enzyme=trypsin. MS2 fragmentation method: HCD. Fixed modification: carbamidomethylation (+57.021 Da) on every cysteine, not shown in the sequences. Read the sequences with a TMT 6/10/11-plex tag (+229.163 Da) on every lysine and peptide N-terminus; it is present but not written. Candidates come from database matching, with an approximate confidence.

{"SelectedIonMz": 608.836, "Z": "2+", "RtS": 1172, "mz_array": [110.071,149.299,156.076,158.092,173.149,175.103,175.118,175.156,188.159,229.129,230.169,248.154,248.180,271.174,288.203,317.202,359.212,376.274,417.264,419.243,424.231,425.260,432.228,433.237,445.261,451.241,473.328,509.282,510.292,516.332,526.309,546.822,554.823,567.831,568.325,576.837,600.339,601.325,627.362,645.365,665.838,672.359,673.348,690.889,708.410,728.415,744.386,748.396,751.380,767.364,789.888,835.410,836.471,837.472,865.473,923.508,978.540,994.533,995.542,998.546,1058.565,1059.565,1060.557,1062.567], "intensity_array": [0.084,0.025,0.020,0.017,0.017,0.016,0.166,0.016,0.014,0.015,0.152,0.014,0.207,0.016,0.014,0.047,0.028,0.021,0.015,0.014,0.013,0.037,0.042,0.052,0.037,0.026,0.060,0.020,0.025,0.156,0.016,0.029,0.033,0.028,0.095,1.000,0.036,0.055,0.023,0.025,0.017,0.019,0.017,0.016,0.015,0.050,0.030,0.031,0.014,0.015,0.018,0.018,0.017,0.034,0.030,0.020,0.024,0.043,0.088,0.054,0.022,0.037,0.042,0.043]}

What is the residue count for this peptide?
It has 8 residues.

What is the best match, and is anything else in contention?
{"SQVM[Oxidation]THLR": "99%"}

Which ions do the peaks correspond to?
175.118	y1
288.203	y2
425.260	y3
526.309	y4
673.348	y5
317.202	b1
445.261	b2
158.092	y1-17
271.174	y2-17
509.282	y4-17
708.410	y6-64
836.471	y7-64
627.362	b4-64
728.415	b5-64
865.473	b6-64
417.264	a2
516.332	a3
576.837	prec-64^2
110.071	Imm-H
230.169	tag ion

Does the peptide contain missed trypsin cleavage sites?
Zero.

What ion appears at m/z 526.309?
That peak, m/z 526.309, is y4: the last 4 residues (THLR), charge 1+.